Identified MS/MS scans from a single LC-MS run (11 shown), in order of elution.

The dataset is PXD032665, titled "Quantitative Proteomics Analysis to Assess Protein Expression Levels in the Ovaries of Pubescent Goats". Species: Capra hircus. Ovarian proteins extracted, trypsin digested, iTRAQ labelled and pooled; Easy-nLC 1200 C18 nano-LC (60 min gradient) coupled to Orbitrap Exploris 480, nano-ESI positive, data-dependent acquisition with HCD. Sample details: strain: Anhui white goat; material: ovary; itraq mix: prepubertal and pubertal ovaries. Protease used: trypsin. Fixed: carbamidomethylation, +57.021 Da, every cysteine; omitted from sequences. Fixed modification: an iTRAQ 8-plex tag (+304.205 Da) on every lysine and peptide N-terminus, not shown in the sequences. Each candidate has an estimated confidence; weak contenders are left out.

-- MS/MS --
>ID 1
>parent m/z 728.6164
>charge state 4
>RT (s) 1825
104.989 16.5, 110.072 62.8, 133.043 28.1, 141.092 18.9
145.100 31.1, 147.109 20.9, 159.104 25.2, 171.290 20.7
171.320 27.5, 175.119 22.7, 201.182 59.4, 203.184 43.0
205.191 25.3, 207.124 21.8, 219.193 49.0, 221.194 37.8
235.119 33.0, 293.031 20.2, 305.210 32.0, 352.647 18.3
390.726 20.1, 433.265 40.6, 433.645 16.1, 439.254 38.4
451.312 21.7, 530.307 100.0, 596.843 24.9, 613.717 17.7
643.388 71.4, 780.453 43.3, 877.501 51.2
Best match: QM[Oxidation]EKDETVSDCSPHIANIGR (prob. 0.90)
Formula: C106[13C]14H199N35[15N]2O42S2; Mass error: -2.1 ppm
What each peak is:
y1: 175.119
y5: 530.307
y6: 643.388
y7: 780.453
y7++: 390.726
y8: 877.501
y8++: 439.254
b1: 433.265
int(PH-CO): 207.124
int(PH): 235.119
Imm-H: 110.072
Imm-C(cam): 133.043
tag ion: 305.210

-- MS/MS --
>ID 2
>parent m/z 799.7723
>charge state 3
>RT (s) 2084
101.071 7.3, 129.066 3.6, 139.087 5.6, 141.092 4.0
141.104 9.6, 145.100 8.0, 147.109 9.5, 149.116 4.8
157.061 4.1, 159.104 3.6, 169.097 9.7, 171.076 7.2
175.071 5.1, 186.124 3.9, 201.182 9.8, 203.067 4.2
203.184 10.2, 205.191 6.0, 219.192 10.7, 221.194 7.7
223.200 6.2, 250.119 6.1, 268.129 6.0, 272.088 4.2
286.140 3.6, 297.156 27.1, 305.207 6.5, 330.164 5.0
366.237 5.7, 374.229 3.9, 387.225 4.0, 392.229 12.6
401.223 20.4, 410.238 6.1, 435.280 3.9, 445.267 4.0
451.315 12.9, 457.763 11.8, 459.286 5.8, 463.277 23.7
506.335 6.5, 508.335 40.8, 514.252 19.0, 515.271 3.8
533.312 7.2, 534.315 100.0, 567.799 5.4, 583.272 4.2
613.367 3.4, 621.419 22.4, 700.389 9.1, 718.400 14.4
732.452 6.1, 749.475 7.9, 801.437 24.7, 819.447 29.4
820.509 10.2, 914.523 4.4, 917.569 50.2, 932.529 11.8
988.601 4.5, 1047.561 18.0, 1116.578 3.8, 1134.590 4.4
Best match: SAAPSTLDSSSTAPAQLGK (prob. 0.99)
Formula: C88[13C]14H173N27[15N]2O36; Mass error: -2.4 ppm
What each peak is:
y1: 451.315
y2: 508.335
y3: 621.419
y4: 749.475
y5: 820.509
y6: 917.569
y6++: 459.286
y7: 988.601
b2: 463.277
b3: 534.315
b5: 718.400
b6: 819.447
b7: 932.529
b8: 1047.561
b9: 1134.590
y4-NH3: 732.452
b2-H2O: 445.267
b5-H2O: 700.389
b6-H2O: 801.437
b7-H2O: 914.523
b9-H2O: 1116.578
a2: 435.280
int(SS-H2O): 157.061
int(AP): 169.097
int(SS): 175.071
int(PST-H2O): 268.129
int(PST): 286.140
int(PAQ): 297.156
int(TLD): 330.164
int(PAQL): 410.238
Imm-Q: 101.071

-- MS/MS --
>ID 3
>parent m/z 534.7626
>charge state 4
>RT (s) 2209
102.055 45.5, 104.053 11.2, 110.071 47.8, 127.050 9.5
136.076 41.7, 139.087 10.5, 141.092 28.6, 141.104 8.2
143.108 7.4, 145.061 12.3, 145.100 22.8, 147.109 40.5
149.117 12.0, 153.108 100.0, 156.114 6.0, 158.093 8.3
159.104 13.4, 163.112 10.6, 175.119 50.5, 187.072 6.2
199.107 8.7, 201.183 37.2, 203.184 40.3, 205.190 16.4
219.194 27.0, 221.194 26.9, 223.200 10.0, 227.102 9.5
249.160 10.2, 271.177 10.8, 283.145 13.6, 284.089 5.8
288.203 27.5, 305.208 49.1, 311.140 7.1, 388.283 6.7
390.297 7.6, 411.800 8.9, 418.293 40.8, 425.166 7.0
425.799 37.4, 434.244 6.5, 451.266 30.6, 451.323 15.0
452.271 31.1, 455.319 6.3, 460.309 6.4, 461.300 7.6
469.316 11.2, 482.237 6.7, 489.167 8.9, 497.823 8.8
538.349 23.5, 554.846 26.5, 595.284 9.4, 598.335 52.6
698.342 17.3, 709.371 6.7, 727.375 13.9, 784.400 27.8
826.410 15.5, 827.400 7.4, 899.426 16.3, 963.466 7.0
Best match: FMDQHPEM[Oxidation]DFSK (prob. 0.90)
Formula: C80[13C]14H142N22[15N]2O28S2; Mass error: -3.0 ppm
What each peak is:
y1: 451.323
y2: 538.349
b3: 698.342
b4: 826.410
b5: 963.466
b5++: 482.237
b7++: 595.284
Imm-E: 102.055
Imm-M: 104.053
Imm-H: 110.071

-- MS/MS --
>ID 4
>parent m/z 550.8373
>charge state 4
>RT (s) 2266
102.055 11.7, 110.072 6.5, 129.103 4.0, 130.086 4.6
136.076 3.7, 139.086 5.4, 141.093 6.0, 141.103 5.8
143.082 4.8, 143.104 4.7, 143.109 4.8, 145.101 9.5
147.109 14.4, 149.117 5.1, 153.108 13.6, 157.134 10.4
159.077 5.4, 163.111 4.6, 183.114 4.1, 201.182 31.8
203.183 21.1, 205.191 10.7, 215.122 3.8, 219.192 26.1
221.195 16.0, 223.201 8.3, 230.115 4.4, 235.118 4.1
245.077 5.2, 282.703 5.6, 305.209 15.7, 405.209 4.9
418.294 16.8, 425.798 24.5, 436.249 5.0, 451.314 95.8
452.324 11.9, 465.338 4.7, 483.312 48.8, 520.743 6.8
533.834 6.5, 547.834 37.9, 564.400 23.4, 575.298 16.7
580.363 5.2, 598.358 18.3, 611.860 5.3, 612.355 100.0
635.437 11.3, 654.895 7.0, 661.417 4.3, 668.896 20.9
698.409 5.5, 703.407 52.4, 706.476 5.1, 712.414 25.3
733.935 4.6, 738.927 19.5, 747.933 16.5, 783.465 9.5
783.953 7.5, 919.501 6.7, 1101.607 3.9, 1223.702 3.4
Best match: LKDEEISAAAIK (prob. 0.99)
Formula: C77[13C]21H170N23[15N]3O29; Mass error: -1.9 ppm
What each peak is:
y1: 451.314
y2: 564.400
y2++: 282.703
y3: 635.437
y4: 706.476
b1: 418.294
b2++: 425.798
b3++: 483.312
b4++: 547.834
b5: 1223.702
b5++: 612.355
b6++: 668.896
b7++: 712.414
b8++: 747.933
b7-H2O++: 703.407
b8-H2O++: 738.927
int(AA): 143.082
int(SA): 159.077
int(SAA): 230.115
int(DE): 245.077
Imm-E: 102.055
tag ion: 305.209

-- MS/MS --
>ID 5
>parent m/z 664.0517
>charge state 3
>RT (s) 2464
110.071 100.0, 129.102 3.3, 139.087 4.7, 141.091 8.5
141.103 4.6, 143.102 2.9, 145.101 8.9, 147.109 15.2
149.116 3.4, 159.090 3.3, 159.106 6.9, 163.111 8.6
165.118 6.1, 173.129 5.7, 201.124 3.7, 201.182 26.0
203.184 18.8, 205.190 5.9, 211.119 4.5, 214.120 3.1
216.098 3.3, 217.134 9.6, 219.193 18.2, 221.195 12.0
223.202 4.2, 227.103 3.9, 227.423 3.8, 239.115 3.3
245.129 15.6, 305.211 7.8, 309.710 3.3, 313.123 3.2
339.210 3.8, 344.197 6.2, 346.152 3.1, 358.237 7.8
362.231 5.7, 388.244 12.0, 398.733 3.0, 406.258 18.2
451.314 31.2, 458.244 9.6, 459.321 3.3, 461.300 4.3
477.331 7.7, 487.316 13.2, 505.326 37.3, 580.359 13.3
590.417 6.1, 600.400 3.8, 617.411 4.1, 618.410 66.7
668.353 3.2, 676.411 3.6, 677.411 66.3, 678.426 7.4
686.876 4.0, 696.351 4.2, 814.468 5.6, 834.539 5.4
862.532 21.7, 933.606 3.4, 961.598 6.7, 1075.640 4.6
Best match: TVLPFVNTHPEK (prob. 0.99)
Formula: C78[13C]14H148N22[15N]2O24; Mass error: -8.8 ppm
What each peak is:
y1: 451.314
y2: 580.359
y3: 677.411
y3++: 339.210
y4: 814.468
y9++: 686.876
b1: 406.258
b2: 505.326
b3: 618.410
b5: 862.532
b6: 961.598
b7: 1075.640
y4-H2O++: 398.733
b2-H2O: 487.316
b3-H2O: 600.400
a2: 477.331
a3: 590.417
a5: 834.539
a6: 933.606
int(VN): 214.120
int(NT): 216.098
int(PF-CO): 217.134
int(PE): 227.103
int(PF): 245.129
int(PFV): 344.197
Imm-H: 110.071
tag ion: 305.211

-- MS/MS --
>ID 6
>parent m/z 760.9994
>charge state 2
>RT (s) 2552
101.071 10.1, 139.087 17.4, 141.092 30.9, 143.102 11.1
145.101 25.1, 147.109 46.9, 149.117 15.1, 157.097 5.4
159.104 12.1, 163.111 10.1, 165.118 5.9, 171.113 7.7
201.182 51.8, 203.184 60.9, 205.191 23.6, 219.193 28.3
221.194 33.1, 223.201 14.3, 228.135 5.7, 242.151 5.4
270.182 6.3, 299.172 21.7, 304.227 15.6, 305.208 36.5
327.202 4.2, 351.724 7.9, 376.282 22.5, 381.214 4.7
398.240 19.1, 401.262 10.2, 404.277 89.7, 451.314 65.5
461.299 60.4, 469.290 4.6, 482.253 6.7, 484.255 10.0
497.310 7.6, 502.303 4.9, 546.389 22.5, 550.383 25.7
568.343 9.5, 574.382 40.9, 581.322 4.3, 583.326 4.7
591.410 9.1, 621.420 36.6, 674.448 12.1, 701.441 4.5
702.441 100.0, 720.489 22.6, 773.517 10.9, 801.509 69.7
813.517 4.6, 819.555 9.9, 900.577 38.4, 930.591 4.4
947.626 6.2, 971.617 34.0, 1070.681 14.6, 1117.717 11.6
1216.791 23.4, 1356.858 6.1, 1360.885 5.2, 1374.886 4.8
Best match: VGLQVVAVK (prob. 0.99)
Formula: C56[13C]14H125N17[15N]2O17; Mass error: -4.5 ppm
What each peak is:
y1: 451.314
y2: 550.383
y3: 621.420
y4: 720.489
y5: 819.555
y8: 1117.717
b1: 404.277
b2: 461.299
b3: 574.382
b4: 702.441
b5: 801.509
b6: 900.577
b7: 971.617
b8: 1070.681
y6-NH3: 930.591
a1: 376.282
a3: 546.389
a4: 674.448
a5: 773.517
int(GL): 171.113
int(QV): 228.135
int(VVA): 270.182
int(GLQ): 299.172
int(QVV): 327.202
int(GLQV): 398.240
Imm-Q: 101.071
tag ion: 305.208

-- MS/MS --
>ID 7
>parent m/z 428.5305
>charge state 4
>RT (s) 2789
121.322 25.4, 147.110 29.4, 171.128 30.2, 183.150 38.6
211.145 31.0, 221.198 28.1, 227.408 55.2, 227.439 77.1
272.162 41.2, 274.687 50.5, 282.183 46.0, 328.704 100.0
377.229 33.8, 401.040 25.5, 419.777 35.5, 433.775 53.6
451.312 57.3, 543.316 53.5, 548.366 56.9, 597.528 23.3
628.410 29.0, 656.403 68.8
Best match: THLPLALLPK (prob. 0.99)
Formula: C67[13C]14H139N19[15N]2O18; Mass error: -5.2 ppm; Species: Capra hircus
What each peak is:
y1: 451.312
y2: 548.366
y2++: 274.687
b2: 543.316
b2++: 272.162
b3: 656.403
b3++: 328.704
b4++: 377.229
b5++: 433.775
a3: 628.410
int(LP-CO): 183.150
int(LP): 211.145

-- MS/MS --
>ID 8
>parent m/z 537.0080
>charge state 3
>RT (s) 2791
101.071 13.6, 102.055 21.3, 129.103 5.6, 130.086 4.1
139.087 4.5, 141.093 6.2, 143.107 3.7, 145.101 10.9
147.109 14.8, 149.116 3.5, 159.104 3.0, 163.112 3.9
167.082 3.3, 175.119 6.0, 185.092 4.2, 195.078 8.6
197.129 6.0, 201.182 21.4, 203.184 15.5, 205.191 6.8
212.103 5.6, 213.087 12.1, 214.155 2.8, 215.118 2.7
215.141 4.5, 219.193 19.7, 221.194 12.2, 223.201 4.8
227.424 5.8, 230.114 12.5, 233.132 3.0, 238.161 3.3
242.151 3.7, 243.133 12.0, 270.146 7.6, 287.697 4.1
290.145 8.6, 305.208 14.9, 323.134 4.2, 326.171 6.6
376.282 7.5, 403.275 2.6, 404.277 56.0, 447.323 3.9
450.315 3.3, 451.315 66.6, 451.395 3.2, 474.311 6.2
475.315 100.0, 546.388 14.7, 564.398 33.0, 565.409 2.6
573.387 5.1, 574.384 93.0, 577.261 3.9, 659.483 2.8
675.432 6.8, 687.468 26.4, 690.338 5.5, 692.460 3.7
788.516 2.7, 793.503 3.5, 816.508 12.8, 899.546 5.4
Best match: VAVLETQLK (prob. 0.99)
Formula: C59[13C]14H129N17[15N]2O20; Mass error: -3.1 ppm
What each peak is:
y1: 451.315
y2: 564.398
y3: 692.460
y4: 793.503
b1: 404.277
b2: 475.315
b3: 574.384
b4: 687.468
b5: 816.508
y3-NH3: 675.432
b6-H2O: 899.546
a1: 376.282
a2: 447.323
a3: 546.388
a5: 788.516
int(TQ-H2O): 212.103
int(TQ): 230.114
int(LE): 243.133
Imm-Q: 101.071
Imm-E: 102.055
tag ion: 305.208

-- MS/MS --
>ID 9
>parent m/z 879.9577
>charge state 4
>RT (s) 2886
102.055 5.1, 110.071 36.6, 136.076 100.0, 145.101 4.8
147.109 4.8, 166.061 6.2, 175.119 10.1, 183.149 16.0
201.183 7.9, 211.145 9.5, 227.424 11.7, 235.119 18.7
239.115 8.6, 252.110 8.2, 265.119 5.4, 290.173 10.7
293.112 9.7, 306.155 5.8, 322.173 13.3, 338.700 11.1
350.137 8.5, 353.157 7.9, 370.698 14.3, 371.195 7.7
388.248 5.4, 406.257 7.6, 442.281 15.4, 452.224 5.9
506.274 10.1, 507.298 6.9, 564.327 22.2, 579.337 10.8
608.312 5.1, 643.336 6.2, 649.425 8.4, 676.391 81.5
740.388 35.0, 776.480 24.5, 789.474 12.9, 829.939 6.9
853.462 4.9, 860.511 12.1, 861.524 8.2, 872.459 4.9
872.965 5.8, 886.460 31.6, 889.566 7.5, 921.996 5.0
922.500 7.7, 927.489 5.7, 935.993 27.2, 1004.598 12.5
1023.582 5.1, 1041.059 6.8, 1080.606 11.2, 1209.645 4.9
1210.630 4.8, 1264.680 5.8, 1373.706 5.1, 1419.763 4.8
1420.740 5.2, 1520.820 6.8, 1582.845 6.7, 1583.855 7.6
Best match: TTGIVLDSGDGVTHNVPIYEGYALPHAIM[Oxidation]R (prob. 0.99)
Formula: C149[13C]7H246N41[15N]O48S; Mass error: -0.2 ppm
What each peak is:
y1: 175.119
y4: 506.274
y5: 643.336
y5++: 322.173
y6: 740.388
y6++: 370.698
y7: 853.462
b1: 406.257
b2: 507.298
b3: 564.327
b5: 776.480
b6: 889.566
b7: 1004.598
b12: 1419.763
b13: 1520.820
b15++: 886.460
b16++: 935.993
b18++: 1041.059
y5-CH4SO: 579.337
y5-CH4SO++: 290.173
y6-CH4SO: 676.391
y6-CH4SO++: 338.700
y7-CH4SO: 789.474
y8-CH4SO: 860.511
y14-CH4SO: 1582.845
b16-NH3++: 927.489
int(PI-CO): 183.149
int(PI): 211.145
int(PH): 235.119
int(TH): 239.115
int(HN): 252.110
int(YE-CO): 265.119
int(YE): 293.112
int(PHA): 306.155
int(YEG): 350.137
int(THN): 353.157
int(VTHN): 452.224
Imm-E: 102.055
Imm-H: 110.071
Imm-Y: 136.076
y14-CH4SO 13C: 1583.855

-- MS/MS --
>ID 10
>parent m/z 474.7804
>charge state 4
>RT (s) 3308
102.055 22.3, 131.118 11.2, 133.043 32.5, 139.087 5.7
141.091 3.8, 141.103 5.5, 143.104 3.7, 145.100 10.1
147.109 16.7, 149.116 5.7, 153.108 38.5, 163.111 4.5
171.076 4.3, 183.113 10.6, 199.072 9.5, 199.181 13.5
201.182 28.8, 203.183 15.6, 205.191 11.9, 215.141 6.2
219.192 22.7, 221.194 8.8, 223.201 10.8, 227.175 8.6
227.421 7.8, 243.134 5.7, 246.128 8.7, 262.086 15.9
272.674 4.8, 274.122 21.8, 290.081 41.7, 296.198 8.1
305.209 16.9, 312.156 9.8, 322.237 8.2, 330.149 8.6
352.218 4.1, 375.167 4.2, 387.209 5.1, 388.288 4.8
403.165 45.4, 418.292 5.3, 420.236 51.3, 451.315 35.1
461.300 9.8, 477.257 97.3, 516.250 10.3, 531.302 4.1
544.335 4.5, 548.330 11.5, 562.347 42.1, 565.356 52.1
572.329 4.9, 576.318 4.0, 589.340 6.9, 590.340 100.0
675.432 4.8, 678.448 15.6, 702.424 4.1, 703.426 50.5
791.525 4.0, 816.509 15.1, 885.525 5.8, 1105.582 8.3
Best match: DGIILCELINK (prob. 0.99)
Formula: C70[13C]14H146N20[15N]2O24S; Mass error: -4.6 ppm
What each peak is:
y1: 451.315
y2: 565.356
y3: 678.448
y4: 791.525
b1: 420.236
b2: 477.257
b3: 590.340
b4: 703.426
b5: 816.509
b7: 1105.582
y2-NH3: 548.330
b3-H2O: 572.329
a3: 562.347
a4: 675.432
int(II-CO): 199.181
int(II): 227.175
int(EL): 243.134
int(LC-CO): 246.128
int(CE-CO): 262.086
int(LC): 274.122
int(CE): 290.081
int(LCE): 403.165
Imm-E: 102.055
Imm-C(cam): 133.043
tag ion: 305.209

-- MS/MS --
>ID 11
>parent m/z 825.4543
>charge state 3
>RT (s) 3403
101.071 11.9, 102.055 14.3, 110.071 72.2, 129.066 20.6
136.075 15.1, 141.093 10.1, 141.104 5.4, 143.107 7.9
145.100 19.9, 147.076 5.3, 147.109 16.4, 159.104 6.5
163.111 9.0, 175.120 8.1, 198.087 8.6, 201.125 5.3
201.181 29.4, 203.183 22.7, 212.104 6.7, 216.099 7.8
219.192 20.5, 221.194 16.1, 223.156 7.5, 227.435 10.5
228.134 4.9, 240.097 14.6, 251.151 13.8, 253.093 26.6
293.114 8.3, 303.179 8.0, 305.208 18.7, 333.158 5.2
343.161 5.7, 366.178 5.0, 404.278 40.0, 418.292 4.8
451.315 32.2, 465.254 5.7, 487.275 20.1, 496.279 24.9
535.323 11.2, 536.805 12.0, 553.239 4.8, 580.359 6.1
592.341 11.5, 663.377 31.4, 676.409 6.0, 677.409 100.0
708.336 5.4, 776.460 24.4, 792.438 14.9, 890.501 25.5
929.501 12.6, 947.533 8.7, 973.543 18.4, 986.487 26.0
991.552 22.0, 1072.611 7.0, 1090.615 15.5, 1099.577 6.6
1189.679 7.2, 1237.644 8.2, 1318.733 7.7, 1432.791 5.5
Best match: VMGALNTVVENLHDPEK (prob. 0.99)
Formula: C94[13C]14H180N28[15N]2O33S; Mass error: -2.0 ppm
What each peak is:
y1: 451.315
y2: 580.359
y3: 677.409
y4: 792.438
y5: 929.501
y5++: 465.254
b1: 404.278
b2: 535.323
b3: 592.341
b4: 663.377
b5: 776.460
b6: 890.501
b7: 991.552
b8: 1090.615
b9: 1189.679
b10: 1318.733
b11: 1432.791
b7-H2O: 973.543
b8-H2O: 1072.611
int(GA-CO): 101.071
int(GA): 129.066
int(NT-H2O): 198.087
int(TV): 201.125
int(NT): 216.099
int(LH-CO): 223.156
int(LN): 228.134
int(LH): 251.151
int(HD): 253.093
int(VEN): 343.161
int(LHD): 366.178
Imm-E: 102.055
Imm-H: 110.071